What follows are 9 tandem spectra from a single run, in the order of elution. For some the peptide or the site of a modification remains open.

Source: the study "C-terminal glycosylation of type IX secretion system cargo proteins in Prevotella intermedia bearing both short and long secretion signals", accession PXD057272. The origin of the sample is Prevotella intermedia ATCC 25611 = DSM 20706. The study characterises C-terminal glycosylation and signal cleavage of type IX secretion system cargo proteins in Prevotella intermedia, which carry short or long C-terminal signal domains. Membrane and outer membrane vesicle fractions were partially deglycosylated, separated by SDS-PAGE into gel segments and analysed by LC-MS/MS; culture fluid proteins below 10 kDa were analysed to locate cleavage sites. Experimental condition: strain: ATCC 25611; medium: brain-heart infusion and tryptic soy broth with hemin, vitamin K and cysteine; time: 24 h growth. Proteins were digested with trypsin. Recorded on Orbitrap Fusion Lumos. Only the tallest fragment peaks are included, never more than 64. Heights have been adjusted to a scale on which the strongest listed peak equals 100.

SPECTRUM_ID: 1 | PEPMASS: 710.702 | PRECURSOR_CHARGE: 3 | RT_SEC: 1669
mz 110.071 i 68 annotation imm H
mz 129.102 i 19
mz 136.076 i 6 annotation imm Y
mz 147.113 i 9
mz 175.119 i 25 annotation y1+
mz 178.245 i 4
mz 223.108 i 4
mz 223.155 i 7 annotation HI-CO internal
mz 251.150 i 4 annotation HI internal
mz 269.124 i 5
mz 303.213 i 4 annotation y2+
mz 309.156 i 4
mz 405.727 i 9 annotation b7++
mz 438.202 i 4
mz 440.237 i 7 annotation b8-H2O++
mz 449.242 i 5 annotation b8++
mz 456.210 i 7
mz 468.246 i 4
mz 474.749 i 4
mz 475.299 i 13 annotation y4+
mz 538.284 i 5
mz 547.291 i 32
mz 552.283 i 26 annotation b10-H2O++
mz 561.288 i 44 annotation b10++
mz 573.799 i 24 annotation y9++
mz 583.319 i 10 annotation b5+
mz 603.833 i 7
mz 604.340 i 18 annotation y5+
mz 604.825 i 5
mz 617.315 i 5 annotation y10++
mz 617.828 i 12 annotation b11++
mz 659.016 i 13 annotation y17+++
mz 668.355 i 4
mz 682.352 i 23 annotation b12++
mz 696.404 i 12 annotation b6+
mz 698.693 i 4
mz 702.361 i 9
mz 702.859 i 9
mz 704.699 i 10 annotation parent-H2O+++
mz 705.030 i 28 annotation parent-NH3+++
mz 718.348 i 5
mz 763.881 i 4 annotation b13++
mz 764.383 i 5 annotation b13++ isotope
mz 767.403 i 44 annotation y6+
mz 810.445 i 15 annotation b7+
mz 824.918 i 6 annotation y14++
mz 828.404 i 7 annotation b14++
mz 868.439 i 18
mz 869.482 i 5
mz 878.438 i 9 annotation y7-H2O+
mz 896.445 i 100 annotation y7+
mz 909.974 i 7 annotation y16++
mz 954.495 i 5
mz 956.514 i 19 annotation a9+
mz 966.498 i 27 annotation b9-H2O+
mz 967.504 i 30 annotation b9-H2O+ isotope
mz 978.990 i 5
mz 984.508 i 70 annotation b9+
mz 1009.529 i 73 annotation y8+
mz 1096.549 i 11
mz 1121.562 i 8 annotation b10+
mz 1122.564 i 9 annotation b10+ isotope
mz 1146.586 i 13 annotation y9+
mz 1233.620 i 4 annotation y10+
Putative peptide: [Delta:H(2)C(2)]-ERGITINSSHIEYETAKR (confidence 0.75); alternatively none of these (confidence 0.25)
Observed mass: 2129.084 Da

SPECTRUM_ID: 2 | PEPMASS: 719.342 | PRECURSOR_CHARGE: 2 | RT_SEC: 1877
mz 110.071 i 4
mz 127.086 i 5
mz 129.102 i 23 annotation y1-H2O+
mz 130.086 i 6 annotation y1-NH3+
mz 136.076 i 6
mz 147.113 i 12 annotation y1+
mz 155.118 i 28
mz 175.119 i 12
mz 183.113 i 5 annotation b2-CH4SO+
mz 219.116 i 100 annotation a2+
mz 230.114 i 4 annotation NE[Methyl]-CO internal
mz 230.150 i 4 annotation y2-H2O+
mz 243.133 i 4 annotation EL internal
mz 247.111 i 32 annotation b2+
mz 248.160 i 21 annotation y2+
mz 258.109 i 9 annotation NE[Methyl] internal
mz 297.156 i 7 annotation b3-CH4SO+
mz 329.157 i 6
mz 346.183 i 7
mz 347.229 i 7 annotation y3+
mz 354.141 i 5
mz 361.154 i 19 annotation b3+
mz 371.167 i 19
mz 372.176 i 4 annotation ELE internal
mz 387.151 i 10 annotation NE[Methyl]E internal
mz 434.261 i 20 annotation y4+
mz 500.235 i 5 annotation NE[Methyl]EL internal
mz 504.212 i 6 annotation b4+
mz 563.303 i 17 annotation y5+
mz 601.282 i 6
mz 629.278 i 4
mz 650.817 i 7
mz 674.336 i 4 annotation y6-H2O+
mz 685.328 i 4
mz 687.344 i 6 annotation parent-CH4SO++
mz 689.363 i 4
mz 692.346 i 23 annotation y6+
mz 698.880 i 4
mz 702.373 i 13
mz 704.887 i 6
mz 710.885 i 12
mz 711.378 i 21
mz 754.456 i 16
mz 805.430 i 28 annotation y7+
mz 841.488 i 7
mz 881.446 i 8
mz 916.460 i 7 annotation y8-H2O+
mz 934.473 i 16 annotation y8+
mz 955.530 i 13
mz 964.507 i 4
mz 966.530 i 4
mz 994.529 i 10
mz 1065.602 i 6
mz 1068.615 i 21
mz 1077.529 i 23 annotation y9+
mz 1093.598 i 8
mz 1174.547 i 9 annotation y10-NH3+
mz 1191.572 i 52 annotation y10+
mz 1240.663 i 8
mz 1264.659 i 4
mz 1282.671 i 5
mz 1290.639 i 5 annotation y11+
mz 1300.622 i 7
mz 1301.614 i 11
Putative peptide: M[Oxidation]VNE[Methyl]ELEESVTK (confidence 0.90)
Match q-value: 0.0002 | Observed mass: 1436.669 Da

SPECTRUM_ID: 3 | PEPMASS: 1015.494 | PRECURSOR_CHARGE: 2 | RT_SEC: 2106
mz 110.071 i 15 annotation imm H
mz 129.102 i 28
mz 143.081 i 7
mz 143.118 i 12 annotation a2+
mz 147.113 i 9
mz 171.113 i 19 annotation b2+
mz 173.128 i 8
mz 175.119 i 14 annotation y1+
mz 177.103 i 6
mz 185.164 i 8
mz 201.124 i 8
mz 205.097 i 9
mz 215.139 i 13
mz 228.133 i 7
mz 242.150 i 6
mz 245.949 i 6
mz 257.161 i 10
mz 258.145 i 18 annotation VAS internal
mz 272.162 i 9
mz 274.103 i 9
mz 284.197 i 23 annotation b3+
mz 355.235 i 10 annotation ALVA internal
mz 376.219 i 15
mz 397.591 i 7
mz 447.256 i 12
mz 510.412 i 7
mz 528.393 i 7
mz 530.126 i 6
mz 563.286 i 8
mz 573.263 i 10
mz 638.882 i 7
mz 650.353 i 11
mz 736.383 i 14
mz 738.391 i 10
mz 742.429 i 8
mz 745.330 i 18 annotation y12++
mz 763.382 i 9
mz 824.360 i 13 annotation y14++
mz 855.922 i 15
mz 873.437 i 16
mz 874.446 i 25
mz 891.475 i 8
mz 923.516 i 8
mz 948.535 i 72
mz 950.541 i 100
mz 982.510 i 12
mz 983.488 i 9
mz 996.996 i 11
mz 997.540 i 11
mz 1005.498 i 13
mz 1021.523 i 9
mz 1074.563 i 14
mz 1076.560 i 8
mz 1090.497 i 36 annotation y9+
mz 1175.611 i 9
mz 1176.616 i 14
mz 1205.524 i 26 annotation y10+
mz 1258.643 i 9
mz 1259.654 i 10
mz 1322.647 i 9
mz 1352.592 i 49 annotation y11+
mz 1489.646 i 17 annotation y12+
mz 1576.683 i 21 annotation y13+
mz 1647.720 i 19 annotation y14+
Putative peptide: VALVASHFDGVE[Methyl]C[Carbamidomethyl]EVNNR (confidence 0.40); alternatively VALVASHFDGVEC[Carbamidomethyl]E[Methyl]VNNR (confidence 0.40); alternatively none of these (confidence 0.20)
Observed mass: 2028.973 Da

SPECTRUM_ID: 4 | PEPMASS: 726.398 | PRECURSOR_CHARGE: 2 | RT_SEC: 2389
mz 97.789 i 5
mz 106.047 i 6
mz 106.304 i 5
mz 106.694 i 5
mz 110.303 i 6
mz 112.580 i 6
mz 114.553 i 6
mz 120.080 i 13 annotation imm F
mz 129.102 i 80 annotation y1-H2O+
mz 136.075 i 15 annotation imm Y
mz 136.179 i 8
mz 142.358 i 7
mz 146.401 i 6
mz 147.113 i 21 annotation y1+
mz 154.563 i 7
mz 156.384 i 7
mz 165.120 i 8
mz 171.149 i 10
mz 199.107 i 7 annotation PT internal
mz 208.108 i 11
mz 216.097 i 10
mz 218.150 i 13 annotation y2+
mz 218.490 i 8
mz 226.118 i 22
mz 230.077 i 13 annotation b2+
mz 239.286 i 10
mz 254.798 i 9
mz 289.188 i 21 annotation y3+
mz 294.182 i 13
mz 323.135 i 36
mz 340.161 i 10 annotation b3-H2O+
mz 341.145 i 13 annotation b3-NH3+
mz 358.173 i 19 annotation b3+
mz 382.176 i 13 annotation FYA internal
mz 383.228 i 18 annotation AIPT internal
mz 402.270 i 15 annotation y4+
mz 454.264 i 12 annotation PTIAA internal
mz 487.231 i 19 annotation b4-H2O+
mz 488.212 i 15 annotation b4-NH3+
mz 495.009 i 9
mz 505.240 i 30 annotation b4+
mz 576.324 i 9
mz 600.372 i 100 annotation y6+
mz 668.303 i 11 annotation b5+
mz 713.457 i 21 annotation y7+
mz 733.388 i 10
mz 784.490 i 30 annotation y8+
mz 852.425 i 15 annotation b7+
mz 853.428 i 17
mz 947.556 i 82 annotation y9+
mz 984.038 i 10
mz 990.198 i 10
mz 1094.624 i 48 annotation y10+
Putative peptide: NN[Deamidated]KFYAIPTIAAK (confidence 0.55); alternatively N[Deamidated]NKFYAIPTIAAK (confidence 0.45)
Observed mass: 1450.781 Da

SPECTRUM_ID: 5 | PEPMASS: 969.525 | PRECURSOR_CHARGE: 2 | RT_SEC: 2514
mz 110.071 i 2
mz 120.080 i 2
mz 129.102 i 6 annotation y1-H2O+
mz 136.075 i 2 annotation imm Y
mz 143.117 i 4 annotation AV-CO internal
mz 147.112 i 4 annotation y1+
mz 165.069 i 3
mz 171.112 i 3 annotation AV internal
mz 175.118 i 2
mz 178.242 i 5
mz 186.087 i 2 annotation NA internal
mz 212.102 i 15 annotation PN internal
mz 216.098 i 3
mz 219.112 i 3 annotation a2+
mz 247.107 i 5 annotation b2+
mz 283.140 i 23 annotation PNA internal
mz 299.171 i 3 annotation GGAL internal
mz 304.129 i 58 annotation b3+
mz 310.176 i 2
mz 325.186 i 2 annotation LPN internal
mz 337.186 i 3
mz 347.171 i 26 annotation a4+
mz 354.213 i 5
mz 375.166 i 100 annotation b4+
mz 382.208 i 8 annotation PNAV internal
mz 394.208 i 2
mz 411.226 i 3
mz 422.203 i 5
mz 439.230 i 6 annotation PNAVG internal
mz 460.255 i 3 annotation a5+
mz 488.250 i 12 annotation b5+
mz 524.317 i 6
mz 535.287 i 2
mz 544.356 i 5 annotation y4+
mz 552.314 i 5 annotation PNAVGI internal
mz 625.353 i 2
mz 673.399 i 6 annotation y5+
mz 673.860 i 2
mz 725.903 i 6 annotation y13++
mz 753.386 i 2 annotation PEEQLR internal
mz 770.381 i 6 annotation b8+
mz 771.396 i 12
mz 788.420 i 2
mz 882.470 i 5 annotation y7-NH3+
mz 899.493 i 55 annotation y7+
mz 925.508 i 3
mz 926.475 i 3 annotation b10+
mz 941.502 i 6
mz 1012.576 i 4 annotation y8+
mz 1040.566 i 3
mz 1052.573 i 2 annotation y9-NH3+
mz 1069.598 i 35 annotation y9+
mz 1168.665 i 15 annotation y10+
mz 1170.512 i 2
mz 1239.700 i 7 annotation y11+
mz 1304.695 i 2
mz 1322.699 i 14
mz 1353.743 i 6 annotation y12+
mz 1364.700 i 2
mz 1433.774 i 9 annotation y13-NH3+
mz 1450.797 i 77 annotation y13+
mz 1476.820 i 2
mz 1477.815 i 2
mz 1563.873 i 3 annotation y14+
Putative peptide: [Delta:H(2)C(2)]-YGGALPNAVGIPEEQLRK (confidence 0.90)
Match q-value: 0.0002 | Protein match: Fructose-1,6-bisphosphate aldolase, class II (fba, A0A2A6ECV4) | Observed mass: 1937.035 Da

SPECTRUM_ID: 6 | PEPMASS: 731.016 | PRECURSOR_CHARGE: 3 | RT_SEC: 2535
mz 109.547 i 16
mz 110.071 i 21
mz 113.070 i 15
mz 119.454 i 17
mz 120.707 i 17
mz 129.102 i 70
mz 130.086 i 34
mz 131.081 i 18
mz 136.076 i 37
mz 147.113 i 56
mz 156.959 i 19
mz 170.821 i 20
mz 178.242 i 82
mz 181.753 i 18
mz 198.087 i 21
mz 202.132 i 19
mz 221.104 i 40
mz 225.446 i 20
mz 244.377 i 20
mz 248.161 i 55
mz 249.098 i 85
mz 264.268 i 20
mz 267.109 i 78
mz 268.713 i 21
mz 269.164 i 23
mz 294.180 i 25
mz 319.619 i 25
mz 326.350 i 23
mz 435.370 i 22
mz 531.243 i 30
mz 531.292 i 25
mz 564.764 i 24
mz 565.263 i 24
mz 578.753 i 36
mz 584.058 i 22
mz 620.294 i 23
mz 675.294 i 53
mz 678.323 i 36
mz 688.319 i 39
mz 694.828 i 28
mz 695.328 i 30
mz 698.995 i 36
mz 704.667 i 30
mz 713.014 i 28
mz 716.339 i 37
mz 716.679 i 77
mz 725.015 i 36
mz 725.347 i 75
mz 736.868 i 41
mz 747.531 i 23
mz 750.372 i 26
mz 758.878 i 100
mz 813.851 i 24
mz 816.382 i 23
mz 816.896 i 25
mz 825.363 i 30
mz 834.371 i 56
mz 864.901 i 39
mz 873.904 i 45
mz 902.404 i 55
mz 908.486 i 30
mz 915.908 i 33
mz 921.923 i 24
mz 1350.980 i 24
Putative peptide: not identified
Observed mass: 2190.026 Da

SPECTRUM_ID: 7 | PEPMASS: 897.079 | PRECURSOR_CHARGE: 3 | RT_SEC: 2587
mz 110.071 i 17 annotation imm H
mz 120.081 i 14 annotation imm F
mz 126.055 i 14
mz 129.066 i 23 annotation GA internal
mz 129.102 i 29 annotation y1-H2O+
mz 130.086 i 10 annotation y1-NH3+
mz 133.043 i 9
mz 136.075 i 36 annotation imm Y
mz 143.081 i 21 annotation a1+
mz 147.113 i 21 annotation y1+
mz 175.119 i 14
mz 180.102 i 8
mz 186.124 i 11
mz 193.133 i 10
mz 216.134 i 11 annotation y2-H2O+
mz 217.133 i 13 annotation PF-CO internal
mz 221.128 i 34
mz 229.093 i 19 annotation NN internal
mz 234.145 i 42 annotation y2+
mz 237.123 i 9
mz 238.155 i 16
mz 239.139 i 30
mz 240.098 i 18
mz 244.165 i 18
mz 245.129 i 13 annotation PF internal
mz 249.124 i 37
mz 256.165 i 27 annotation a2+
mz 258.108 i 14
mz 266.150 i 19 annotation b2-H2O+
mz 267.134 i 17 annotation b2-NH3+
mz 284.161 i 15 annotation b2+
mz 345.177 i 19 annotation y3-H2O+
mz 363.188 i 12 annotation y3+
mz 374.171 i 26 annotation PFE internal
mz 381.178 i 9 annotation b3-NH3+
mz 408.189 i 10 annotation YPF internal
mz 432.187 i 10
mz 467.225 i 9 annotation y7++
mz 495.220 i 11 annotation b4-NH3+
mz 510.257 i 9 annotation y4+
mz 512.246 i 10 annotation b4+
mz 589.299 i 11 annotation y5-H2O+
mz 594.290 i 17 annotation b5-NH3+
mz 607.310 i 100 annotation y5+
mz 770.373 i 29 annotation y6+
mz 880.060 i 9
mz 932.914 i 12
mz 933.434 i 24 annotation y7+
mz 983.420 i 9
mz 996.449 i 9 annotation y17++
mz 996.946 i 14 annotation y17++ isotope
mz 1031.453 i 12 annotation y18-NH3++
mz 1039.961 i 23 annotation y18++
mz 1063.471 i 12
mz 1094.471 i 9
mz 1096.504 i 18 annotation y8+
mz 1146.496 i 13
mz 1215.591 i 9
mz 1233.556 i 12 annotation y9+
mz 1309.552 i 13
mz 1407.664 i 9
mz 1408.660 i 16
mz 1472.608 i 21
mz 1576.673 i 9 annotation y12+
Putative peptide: [Acetyl]-QLNNVSGASSLNDNHYYYPFESK (confidence 0.30); alternatively none of these (confidence 0.70)
Observed mass: 2688.215 Da

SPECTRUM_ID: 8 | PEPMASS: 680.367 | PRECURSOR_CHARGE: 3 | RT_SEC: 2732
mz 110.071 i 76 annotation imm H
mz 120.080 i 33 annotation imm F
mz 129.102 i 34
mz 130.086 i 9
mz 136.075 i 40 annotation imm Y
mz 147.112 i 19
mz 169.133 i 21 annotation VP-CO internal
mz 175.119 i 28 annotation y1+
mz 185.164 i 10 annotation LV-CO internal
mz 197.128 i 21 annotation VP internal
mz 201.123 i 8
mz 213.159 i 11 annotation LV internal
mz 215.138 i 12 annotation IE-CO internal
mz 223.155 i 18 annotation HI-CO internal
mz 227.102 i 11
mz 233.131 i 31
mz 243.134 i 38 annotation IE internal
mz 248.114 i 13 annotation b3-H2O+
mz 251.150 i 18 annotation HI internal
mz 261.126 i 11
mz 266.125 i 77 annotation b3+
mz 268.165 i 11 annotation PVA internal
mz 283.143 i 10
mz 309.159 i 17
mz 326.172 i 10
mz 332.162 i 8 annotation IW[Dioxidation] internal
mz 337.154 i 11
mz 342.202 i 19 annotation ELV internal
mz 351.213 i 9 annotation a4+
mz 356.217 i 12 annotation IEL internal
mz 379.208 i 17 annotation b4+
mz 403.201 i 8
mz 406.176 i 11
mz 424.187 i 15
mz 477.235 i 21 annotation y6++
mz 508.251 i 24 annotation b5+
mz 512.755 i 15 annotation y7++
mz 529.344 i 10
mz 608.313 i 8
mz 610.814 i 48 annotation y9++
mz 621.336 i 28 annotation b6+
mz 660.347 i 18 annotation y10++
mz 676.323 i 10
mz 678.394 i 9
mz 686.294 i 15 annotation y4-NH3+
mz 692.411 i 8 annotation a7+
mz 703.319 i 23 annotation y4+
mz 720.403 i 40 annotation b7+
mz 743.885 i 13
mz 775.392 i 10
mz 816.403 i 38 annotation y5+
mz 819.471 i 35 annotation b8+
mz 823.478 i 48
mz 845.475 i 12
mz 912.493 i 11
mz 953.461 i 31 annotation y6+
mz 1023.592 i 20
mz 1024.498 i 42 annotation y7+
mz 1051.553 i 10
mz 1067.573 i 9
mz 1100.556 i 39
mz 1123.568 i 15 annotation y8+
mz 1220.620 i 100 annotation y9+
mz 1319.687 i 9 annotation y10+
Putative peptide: AGHIELVVPVAHIW[Dioxidation]YFR (confidence 0.85); alternatively none of these (confidence 0.15)
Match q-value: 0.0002 | Protein match: DNA-directed RNA polymerase subunit beta' (rpoC, A0A2G9IHY2) | Observed mass: 2038.079 Da

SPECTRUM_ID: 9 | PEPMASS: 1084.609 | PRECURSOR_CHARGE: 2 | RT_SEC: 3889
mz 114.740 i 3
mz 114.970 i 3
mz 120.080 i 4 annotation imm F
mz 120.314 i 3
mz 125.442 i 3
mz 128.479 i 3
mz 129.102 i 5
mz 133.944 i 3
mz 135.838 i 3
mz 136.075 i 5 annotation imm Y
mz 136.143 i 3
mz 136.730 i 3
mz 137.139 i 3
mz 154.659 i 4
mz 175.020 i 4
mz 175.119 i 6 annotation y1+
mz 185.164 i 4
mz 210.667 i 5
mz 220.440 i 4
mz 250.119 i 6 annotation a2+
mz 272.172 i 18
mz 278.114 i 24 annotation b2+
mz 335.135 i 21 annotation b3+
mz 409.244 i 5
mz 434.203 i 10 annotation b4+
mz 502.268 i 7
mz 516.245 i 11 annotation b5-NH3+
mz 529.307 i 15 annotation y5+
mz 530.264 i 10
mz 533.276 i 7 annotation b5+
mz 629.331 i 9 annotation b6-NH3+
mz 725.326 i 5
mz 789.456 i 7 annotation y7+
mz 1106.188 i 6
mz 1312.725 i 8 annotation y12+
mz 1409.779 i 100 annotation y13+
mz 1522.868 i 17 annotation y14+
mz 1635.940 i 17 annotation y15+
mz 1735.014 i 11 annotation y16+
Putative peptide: NYGVVLIPE[Dehydrated]GLIEFIPSIGR (confidence 0.45); alternatively NYGVVLIPEGLIE[Dehydrated]FIPSIGR (confidence 0.45); alternatively none of these (confidence 0.10)
Protein match: Pyrophosphate--fructose 6-phosphate 1-phosphotransferase (pfp, A0A2M8TLD3) | Observed mass: 2167.203 Da